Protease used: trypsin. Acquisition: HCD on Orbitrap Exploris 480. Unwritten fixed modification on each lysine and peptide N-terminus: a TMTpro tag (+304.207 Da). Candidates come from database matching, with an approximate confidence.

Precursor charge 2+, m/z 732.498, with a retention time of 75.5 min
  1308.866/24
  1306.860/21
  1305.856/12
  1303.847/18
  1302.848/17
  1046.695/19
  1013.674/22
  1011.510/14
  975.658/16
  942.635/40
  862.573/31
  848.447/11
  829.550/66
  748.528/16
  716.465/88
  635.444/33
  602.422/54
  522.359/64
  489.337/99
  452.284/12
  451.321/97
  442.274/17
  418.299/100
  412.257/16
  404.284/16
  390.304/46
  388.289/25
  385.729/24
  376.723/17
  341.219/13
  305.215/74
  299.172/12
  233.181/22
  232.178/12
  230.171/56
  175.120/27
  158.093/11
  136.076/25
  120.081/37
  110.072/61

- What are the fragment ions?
  y1 at 451.321, y2 at 522.359, y3 at 635.444, y4 at 748.528, y5 at 862.573, y6 at 975.658, y7 at 1046.695, b1 at 418.299, b2 at 489.337, b3 at 602.422, b4 at 716.465, b5 at 829.550, b6 at 942.635, b7 at 1013.674, a1 at 390.304, int. AIN at 299.172, int. INL at 341.219, int. AINL at 412.257, tag ion at 305.215

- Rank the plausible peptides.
  LAINLLAK (very strong)

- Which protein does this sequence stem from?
  Epidermal growth factor receptor kinase substrate 8-like protein 2 (Eps8l2, Q99K30), residues 326 to 333.

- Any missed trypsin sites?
  No, none.